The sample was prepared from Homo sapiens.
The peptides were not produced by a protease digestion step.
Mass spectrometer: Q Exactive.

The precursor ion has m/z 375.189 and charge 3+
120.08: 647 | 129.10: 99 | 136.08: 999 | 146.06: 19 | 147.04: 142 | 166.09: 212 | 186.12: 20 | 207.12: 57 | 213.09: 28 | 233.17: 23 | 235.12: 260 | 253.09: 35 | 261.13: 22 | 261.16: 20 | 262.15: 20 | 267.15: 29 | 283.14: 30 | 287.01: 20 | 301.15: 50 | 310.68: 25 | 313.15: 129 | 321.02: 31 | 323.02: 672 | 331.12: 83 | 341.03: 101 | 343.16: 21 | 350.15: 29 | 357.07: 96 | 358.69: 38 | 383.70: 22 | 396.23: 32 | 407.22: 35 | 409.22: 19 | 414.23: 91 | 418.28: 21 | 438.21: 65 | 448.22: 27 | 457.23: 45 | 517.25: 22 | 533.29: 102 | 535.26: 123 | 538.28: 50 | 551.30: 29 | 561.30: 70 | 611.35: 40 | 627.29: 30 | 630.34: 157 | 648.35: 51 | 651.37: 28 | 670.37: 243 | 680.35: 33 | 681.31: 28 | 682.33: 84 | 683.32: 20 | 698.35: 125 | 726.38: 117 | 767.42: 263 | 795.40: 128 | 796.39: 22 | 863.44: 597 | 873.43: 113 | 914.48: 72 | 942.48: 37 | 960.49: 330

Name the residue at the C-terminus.
Phenylalanine, written F.

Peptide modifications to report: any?
The answer is no.

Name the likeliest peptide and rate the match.
1) YPHDGKIFF (90%)

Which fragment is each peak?
120.08 immonium F
136.08 immonium Y
166.09 y1
186.12 GK internal
207.12 PH-28 internal
233.17 IF-28 internal
235.12 PH internal
253.09 HD internal
261.13 b2
261.16 IF internal
301.15 DGK internal
313.15 y2
350.15 PHD internal
414.23 DGKI internal
438.21 HDGK internal
535.26 PHDGK internal
611.35 y5
681.31 b6-17
726.38 y6
863.44 y7
942.48 y8-18
960.49 y8

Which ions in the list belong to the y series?
y1, y2, y5, y6, y7 and y8.

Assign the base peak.
For m/z 136.08, the assignment is immonium Y: the immonium ion of tyrosine.